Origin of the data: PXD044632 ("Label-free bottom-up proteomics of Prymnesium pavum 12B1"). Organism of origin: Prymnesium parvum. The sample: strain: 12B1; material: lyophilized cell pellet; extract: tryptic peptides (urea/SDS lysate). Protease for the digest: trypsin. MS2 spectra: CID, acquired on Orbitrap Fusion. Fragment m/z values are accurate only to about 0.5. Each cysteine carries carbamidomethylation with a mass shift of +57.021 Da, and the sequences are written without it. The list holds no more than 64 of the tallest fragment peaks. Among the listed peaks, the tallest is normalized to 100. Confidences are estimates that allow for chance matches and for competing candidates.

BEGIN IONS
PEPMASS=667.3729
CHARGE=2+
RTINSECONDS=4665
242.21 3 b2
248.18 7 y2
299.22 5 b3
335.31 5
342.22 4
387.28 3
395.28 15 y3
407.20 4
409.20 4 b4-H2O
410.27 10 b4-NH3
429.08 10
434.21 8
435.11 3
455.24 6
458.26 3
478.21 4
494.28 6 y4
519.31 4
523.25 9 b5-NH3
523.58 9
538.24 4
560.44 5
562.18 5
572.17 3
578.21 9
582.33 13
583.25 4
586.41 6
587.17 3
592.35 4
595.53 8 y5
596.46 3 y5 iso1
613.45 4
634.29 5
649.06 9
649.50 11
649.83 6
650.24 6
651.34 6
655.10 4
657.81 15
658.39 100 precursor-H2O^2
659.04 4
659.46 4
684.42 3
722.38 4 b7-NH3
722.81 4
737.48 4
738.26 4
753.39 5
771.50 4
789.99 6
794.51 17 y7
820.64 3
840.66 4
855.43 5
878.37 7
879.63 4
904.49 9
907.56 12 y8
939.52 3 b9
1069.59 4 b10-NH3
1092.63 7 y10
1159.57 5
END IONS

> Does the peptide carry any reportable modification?
No, none to report.

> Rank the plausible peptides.
1. QLGQLQATVFTK - 0.99

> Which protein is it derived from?
COP9 signalosome complex subunit 2 (AB1Y20_011105, A0AB34ILM0), residues 448 to 459.

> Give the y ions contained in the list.
y2, y3, y4, y5, y7, y8 and y10.

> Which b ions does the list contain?
b2, b3 and b9.